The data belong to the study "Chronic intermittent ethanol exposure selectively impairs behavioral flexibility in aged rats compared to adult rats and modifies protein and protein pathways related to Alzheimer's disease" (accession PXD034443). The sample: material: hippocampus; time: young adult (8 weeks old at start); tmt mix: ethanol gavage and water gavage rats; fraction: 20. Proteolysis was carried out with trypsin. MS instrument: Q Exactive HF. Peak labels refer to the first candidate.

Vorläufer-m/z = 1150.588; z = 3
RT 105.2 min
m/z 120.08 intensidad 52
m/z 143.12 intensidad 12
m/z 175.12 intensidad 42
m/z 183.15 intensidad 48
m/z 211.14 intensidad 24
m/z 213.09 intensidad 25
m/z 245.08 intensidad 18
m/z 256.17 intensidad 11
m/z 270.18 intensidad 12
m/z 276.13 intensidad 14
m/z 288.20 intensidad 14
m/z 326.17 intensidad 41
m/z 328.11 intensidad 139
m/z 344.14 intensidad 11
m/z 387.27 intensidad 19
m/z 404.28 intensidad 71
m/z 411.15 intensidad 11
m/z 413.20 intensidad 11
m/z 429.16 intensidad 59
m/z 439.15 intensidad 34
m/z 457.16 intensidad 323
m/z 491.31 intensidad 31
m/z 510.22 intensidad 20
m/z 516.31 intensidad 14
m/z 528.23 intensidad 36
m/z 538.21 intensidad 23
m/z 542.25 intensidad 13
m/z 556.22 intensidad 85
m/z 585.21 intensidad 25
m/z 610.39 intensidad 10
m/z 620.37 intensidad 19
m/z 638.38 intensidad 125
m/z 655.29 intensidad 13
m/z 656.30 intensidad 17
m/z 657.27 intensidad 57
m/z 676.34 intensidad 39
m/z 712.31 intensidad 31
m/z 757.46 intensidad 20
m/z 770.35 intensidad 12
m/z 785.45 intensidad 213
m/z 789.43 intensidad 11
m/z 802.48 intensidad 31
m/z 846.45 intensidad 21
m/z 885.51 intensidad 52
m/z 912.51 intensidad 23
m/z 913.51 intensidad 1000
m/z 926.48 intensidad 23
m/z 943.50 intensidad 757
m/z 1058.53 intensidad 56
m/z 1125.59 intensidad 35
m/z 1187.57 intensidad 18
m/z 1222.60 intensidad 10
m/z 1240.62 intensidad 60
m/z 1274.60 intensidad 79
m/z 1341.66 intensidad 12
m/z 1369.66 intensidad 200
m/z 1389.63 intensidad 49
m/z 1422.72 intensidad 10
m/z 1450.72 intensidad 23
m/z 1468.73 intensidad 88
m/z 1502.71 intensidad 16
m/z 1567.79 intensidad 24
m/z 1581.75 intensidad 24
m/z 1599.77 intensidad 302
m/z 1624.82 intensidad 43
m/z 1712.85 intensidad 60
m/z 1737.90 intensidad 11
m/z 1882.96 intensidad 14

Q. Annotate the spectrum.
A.
175.12 → y1+
288.20 → y2+
387.27 → y3+
516.31 → y4+
676.34 → y5+
789.43 → y6+
846.45 → y7+
943.50 → y8+
1058.53 → y9+
1187.57 → y10+
1274.60 → y11+
1389.63 → y12+
1502.71 → y13+
1599.77 → y14+
1712.85 → y15+
1882.96 → y17+
404.28 → b1+
491.31 → b2+
638.38 → b3+
785.45 → b4+
913.51 → b5+
1125.59 → b7+
1240.62 → b8+
1369.66 → b9+
1468.73 → b10+
1567.79 → b11+
1624.82 → b12+
1737.90 → b13+
926.48 → y8-NH3+
1581.75 → y14-H2O+
620.37 → b3-H2O+
1222.60 → b8-H2O+
1450.72 → b10-H2O+
610.39 → a3+
757.46 → a4+
885.51 → a5+
1341.66 → a9+
183.15 → int LP-CO
211.14 → int LP
213.09 → int PD
245.08 → int DE
256.17 → int VVG
270.18 → int VGI
276.13 → int FQ
326.17 → int PLD
328.11 → int PDD
344.14 → int DEV
413.20 → int PLDS
429.16 → int SEDP
457.16 → int PDDE
542.25 → int PLDSE
556.22 → int PDDEV
655.29 → int PDDEVV
656.30 → int PGLC[Carbamidomethyl]EV
657.27 → int PLDSED
120.08 → F immonium

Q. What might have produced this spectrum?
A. [TMTpro]-VSFFQPDDEVVGILPLDSEDPGLC[Carbamidomethyl]EVIR, 99%

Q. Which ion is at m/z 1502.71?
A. The ion at m/z 1502.71 is y13+, corresponding to the last 13 residues (LDSEDPGLCEVIR), charge 1+.